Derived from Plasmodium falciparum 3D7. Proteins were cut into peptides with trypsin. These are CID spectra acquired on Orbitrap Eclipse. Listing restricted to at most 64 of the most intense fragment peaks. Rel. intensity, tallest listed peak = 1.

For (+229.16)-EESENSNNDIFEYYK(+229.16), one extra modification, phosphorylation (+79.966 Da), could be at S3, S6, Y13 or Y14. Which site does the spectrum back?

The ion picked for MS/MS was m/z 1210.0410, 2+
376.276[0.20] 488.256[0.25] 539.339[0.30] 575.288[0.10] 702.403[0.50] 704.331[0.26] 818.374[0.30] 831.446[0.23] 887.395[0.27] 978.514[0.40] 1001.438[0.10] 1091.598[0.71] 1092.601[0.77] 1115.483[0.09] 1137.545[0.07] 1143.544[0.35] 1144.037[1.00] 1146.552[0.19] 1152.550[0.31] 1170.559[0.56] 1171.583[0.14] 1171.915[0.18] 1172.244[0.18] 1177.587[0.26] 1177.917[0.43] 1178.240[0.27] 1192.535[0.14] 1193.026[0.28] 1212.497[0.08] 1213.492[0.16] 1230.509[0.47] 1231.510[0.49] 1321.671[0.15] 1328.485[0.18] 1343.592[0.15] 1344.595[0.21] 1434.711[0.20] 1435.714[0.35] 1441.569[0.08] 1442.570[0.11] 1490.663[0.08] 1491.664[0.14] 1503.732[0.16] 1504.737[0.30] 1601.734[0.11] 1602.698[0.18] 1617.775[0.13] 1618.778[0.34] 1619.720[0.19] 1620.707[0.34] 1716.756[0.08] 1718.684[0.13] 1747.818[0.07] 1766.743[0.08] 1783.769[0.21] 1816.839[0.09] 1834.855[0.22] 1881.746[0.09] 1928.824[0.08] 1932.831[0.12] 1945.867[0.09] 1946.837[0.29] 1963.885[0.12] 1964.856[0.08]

Site assignment: S6 ((+229.16)-EESENS(+79.97)NNDIFEYYK(+229.16)). ion(s): b3 at 575.288, b4 at 704.331 and b5 at 818.374 | fits: S6 | does not fit: S3. It is S6, and not Y13, that fits y3 at 702.403, y5 at 978.514 and y6 at 1091.598. The site that agrees with y3 at 702.403, y5 at 978.514 and y6 at 1091.598 is S6 and not Y14.

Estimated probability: 99%
Fragment ions: y6 M+1 at 1092.60; y6 at 1091.60; y3 at 702.40; b9-98 M+1 at 1231.51; b9-98 at 1230.51; y5 at 978.51; y9 M+1 at 1435.71; b5 at 818.37; y2 at 539.34; b6-98 at 887.40; b4 at 704.33; b2 at 488.26; y4 at 831.45; b10-98 M+1 at 1344.60; y9 at 1434.71; y1 at 376.28; b9 at 1328.49; y10-98 at 1503.73; b10-98 at 1343.59; b11-98 M+1 at 1491.66; y11-98 at 1617.78; b10 M+1 at 1442.57; b3 at 575.29; b7-98 at 1001.44; b8-98 at 1115.48; b11-98 at 1490.66; b10 at 1441.57